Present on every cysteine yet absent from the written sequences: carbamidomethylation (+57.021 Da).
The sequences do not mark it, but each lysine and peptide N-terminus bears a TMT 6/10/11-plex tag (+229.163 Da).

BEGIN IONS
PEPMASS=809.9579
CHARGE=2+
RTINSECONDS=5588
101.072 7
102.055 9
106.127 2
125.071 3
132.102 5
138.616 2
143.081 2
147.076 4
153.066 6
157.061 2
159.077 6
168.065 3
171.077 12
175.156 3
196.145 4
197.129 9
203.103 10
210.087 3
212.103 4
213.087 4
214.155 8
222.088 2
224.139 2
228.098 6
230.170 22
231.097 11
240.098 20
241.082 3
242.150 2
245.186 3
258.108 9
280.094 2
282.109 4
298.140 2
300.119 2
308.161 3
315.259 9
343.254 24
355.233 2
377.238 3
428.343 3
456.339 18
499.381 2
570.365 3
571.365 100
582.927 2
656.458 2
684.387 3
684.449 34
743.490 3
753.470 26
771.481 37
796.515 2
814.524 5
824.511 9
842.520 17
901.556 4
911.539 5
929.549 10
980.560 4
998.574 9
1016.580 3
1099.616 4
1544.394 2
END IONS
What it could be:
1. LLDISASSTEQIL	high
Elemental formula: C68[13C]4H124N15[15N]O25
Explained intensity: 81%
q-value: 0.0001
Protein: Mitochondrial import inner membrane translocase subunit TIM44 (TIMM44, O43615)
Protein's organism: Homo sapiens
Fragment matches: {"Q immonium": 101.072, "E immonium": 102.055, "y1": 132.102, "int(SA)": 159.077, "int(TE-CO)": 203.103, "int(TE-H2O)": 213.087, "int(QI-CO)": 214.155, "tag ion": 230.170, "int(TE)": 231.097, "int(EQ-H2O)": 240.098, "int(QI)": 242.150, "y2": 245.186, "int(EQ)": 258.108, "a1": 315.259, "b1": 343.254, "y3-H2O": 355.233, "a2": 428.343, "b2": 456.339, "b3": 571.365, "a4": 656.458, "b4": 684.449, "a5": 743.490, "b5-H2O": 753.470, "b5": 771.481, "a6": 814.524, "b6-H2O": 824.511, "b6": 842.520, "a7": 901.556, "b7-H2O": 911.539, "b7": 929.549, "b8-H2O": 998.574, "b8": 1016.580, "b9-H2O": 1099.616}

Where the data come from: Species: Homo sapiens. Recorded for this sample: strain: HEK293; material: cell lysate; treatment: anti-myc co-immunoprecipitation (PMP22 bait); extract: anti-myc immunoprecipitate; method: TMT 6-plex, MudPIT LC-MS/MS. The peptides come from proteins digested with trypsin. Precursor fragmentation: HCD.